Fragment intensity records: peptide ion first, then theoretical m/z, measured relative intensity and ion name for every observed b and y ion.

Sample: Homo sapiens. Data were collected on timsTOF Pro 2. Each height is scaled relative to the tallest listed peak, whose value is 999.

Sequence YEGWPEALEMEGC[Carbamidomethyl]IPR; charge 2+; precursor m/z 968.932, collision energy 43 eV
(350.135 716)[b3] (385.256 999)[y3] (536.214 658)[b4] (545.286 699)[y4]
(602.308 791)[y5] (633.267 616)[b5] (731.350 466)[y6] (862.391 549)[y7]
(991.434 583)[y8] (1075.473 416)[b9] (1104.518 291)[y9] (1175.555 716)[y10]
(1401.650 408)[y12]

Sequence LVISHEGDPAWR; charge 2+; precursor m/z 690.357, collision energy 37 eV
(213.160 125)[b2] (361.198 705)[y2] (413.276 905)[b4] (529.288 999)[y4]
(701.337 275)[y6] (830.379 300)[y7] (851.426 487)[b8] (967.438 500)[y8]
(1019.516 387)[b10] (1054.470 649)[y9] (1167.554 712)[y10]

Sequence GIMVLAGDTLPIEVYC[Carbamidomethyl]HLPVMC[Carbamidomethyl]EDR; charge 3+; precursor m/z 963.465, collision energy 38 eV
(290.146 112)[y2] (302.153 368)[b3] (401.222 837)[b4] (514.306 731)[b5]
(578.766 109)[y9²⁺] (579.219 112)[y4] (585.343 885)[b6] (642.364 239)[b7]
(710.260 94)[y5] (740.312 170)[y11²⁺] (757.391 201)[b8] (789.847 389)[y12²⁺]
(809.328 56)[y6] (854.368 167)[y13²⁺] (858.439 248)[b9] (906.381 284)[y7]
(910.910 98)[y14²⁺] (959.436 287)[y15²⁺] (971.523 228)[b10] (1015.978 323)[y16²⁺]
(1019.465 192)[y8] (1066.502 306)[y17²⁺] (1068.576 34)[b11] (1124.016 194)[y18²⁺]
(1152.526 999)[y19²⁺] (1155.588 137)[b21²⁺] (1156.524 73)[y9] (1188.045 796)[y20²⁺]
(1235.604 147)[b22²⁺] (1244.587 478)[y21²⁺] (1294.121 273)[y22²⁺] (1316.554 97)[y10]
(1359.642 192)[y23²⁺] (1572.834 89)[b15]

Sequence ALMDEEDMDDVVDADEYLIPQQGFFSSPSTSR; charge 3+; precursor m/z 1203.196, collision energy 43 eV
(547.283 713)[y5] (713.341 871)[y13²⁺] (769.884 505)[y14²⁺] (826.426 530)[y15²⁺]
(868.416 463)[y8] (935.349 999)[b8] (1015.484 286)[y9] (1072.506 566)[y10]
(1200.564 518)[y11] (1363.539 55)[b12] (1425.676 792)[y13]

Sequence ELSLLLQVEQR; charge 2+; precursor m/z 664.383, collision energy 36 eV
(330.166 951)[b3] (531.289 999)[y4] (659.347 519)[y5] (772.431 599)[y6]
(885.515 679)[y7] (998.599 663)[y8] (1085.631 663)[y9]